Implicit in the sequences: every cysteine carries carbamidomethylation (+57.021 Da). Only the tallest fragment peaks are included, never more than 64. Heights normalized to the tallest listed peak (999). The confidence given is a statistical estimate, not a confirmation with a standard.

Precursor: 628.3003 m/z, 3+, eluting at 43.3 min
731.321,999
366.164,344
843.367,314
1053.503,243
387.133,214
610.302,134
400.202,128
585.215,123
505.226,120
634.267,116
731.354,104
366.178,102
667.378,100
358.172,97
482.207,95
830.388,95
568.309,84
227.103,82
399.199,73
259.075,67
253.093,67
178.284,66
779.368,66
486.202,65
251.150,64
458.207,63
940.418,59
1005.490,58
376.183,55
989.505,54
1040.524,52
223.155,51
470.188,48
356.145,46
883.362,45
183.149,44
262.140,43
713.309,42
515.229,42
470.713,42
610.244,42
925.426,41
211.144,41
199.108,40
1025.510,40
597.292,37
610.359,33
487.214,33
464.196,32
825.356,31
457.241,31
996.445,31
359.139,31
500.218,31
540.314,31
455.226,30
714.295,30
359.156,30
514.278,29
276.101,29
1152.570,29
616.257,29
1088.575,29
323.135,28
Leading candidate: [-17.0265]-QM[+15.9949]QVGGKDPLVPEENDK
Reliability: 0.99
Modifications: cyclisation to pyroglutamate on the N-terminus and oxidation on M2; Error: +0.7 ppm; Share of listed intensity explained: 71%; Backbone bonds with an ion: 11 of 16; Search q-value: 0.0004; Protein: DNA-directed RNA polymerase subunit omega (rpoZ, P0A802); Organism: Escherichia coli; Measured neutral mass: 1881.879 Da; Stretches of unproven order: Q1-M2, G5-D8, D16-K17
Identified fragments: PL-28 internal (183.149), PE-28 internal (199.108), PL internal (211.144), PE internal (227.103), b2 (259.075), y2 (262.140), M[+15.9949]Q internal (276.101), b3-64 (323.135), PEE internal (356.145), y3-18 (358.172), a3 (359.139), y3-17 (359.156), y6(2+) (366.164), y3 (376.183), b3 (387.133), a4 (458.207), PEEN internal (470.188), b9(2+) (470.713), b4 (486.202), y4-18 (487.214), y4 (505.226), PEEND internal (585.215), y5-18 (616.257), y5 (634.267), y6-18 (713.309), y6-17 (714.295), y6 (731.321), b8-64 (779.368), b8-18 (825.356), y7 (830.388), b8 (843.367), b9 (940.418), b10-64 (989.505), a10 (1025.510), y9 (1040.524), b10 (1053.503), b11-64 (1088.575), b11 (1152.570)

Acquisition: The sample material stems from Escherichia coli. Conditions of this sample: run type: fraction series; strain: K12; material: affinity pull-down eluate from cell lysate; genotype: SPA-tagged nusG; treatment: anti-FLAG pull-down, bait NusG; extract: sulfo-SDA crosslinked tryptic peptides, peptide size exclusion fraction; fraction: SEC fraction 10. Proteins were digested with trypsin. The data come from Orbitrap Fusion Lumos.